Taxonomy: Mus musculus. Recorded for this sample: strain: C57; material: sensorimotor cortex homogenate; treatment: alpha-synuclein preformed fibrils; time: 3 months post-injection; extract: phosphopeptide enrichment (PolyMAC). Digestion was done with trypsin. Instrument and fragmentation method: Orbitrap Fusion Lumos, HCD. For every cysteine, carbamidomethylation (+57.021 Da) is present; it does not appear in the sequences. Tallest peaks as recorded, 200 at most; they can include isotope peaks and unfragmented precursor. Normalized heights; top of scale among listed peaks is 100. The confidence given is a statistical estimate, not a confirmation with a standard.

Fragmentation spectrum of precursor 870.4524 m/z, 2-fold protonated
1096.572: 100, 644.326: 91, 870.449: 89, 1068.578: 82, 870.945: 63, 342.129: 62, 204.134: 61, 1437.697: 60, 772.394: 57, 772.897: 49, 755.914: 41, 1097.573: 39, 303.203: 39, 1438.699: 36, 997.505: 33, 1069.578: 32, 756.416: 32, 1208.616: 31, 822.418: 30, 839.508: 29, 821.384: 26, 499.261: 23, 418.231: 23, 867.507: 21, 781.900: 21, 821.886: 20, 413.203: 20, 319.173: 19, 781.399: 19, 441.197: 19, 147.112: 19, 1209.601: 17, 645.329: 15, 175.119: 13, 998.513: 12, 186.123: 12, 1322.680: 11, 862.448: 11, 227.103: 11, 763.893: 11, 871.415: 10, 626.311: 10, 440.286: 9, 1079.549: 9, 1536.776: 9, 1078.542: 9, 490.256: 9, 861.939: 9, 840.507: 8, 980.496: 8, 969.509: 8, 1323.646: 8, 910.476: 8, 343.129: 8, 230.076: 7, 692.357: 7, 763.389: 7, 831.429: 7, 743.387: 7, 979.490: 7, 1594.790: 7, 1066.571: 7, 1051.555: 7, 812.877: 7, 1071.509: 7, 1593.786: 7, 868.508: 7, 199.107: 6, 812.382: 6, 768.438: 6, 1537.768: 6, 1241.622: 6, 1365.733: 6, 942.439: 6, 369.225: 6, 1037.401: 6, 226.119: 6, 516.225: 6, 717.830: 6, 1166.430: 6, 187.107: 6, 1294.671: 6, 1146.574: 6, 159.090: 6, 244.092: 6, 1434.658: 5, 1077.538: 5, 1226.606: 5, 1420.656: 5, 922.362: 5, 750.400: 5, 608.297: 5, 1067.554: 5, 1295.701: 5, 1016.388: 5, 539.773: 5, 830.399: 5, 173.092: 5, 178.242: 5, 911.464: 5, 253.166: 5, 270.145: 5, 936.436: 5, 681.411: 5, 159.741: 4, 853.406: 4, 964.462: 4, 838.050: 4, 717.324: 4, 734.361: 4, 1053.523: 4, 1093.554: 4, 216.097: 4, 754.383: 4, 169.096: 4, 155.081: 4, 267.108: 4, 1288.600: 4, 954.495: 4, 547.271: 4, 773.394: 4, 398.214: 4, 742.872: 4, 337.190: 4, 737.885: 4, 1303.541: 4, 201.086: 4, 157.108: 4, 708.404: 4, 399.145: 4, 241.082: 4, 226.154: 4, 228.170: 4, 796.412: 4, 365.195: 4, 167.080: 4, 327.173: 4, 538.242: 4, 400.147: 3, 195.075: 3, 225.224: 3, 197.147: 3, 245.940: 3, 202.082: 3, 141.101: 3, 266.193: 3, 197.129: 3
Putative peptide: NDIRPLSNSVPEDVGK
Match probability: 99%
Close rivals: none
Formula: C73H122N22O27
Calculated mass: 1738.8850 Da
Error: +3.0 ppm
Explained intensity: 60%
Bond coverage: 10 of 15
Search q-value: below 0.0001
Order taken from the database: N1-D2, I3-R4, P5-N8
Assignments: 147.112 y1, 186.123 y2-H2O, 187.107 y2-NH3, 197.129 internal VP, 199.107 internal PE-CO, 202.082 a2, 204.134 y2, 227.103 internal PE, 230.076 b2, 303.203 y3, 342.129 internal PED, 343.129 internal PED isotope, 413.203 internal SVPE, 418.231 y4, 441.197 internal VPED, 490.256 b9-H2O++, 499.261 b4, 547.271 y5, 626.311 y6-H2O, 644.326 y6, 645.329 y6 isotope, 743.387 y7, 755.914 y14++, 756.416 y14++ isotope, 861.939 parent-NH3++, 862.448 parent-NH3++ isotope, 870.449 parent++, 870.945 parent++ isotope, 910.476 b8, 969.509 a9, 979.490 b9-H2O, 980.496 b9-H2O isotope, 997.505 b9, 998.513 b9 isotope, 1068.578 a10, 1069.578 a10 isotope, 1079.549 b10-NH3, 1096.572 b10, 1097.573 b10 isotope, 1241.622 y12, 1294.671 a12, 1322.680 b12, 1420.656 b13-NH3, 1437.697 b13, 1438.699 b13 isotope, 1536.776 b14, 1537.768 b14 isotope, 1593.786 b15, 1594.790 b15 isotope